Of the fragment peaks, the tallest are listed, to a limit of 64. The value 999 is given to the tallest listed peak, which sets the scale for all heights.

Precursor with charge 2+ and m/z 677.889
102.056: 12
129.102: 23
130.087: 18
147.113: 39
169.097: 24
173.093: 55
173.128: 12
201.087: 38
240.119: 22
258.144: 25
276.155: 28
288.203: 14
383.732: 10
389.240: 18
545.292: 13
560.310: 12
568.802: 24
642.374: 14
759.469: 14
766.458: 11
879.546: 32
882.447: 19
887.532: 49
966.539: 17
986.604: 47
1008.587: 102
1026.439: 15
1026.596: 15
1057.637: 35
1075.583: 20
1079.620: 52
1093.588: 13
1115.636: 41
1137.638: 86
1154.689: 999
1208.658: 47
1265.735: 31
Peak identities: 147.113 [y1] | 276.155 [y2] | 389.240 [y3] | 759.469 [y6] | 887.532 [y7] | 986.604 [y8] | 1057.637 [y9] | 1154.689 [y10] | 642.374 [y11^2+] | 201.087 [b2] | 966.539 [b9] | 1079.620 [b10] | 1208.658 [b11] | 129.102 [y1-H2O] | 130.087 [y1-NH3] | 258.144 [y2-H2O] | 173.093 [a2] | 169.097 [int(PA)] | 102.056 [imm(E)]
Candidate: AEPAVQRTLLEK (confidence 0.99)
Molecular formula: C59H103N17O19
Theoretical neutral mass: 1353.7616 Da
Intensity explained: 76%
Backbone bonds with an ion: 9 of 11
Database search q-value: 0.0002
Protein: CD99 antigen (CD99, P14209)
Order taken from the database: R7-L9

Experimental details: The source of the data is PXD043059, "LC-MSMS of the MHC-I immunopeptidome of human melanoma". Species of origin: Homo sapiens. Sample conditions: extract: MHC class I immunoprecipitated peptides. A protease was not used on the sample before the peptides were measured. Instrument: orbitrap.